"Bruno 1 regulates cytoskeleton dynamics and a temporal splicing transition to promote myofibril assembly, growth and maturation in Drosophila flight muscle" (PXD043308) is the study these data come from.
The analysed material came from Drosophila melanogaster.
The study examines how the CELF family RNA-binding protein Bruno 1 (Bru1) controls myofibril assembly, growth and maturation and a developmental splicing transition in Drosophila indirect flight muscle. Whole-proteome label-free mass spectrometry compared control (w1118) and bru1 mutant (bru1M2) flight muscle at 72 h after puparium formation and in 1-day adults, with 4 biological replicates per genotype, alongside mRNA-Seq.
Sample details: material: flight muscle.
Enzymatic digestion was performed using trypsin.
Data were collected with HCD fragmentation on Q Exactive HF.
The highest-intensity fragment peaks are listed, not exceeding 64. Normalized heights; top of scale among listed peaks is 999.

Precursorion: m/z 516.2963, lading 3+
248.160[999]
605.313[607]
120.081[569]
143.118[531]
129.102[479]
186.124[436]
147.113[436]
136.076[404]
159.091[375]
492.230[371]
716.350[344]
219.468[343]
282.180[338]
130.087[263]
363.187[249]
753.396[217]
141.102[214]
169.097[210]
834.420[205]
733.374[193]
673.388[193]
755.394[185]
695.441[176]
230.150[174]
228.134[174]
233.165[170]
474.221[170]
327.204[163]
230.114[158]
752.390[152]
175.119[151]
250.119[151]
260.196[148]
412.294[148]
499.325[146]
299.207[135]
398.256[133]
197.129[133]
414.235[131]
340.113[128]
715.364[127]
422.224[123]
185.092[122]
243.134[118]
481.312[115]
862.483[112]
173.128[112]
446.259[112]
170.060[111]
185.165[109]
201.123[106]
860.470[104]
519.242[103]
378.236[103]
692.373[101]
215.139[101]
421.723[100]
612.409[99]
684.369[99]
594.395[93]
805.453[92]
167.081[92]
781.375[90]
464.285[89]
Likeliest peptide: IK(+57.02)ISLTTQLEDTK (confidence 0.60) or (+57.02)-IKISLTTQLEDTK (confidence 0.15)
Ions assigned for the first candidate:
y1	147.11
y2	248.16
y3	363.19
y4	492.23
y5	605.31
y6	733.37
y7	834.42
b2	299.21
b3	412.29
b4	499.33
b5	612.41
y1-H2O	129.10
y1-NH3	130.09
y2-H2O	230.15
y4-H2O	474.22
y6-H2O	715.36
y6-NH3	716.35
b2-NH3	282.18
b2-H2O(2+)	141.10
b4-H2O	481.31
b5-H2O	594.40
b6-H2O	695.44
b12-NH3(2+)	692.37
int. IS-CO	173.13
int. LT-H2O	197.13
int. IS	201.12
int. LT	215.14
int. TQ	230.11
int. LE	243.13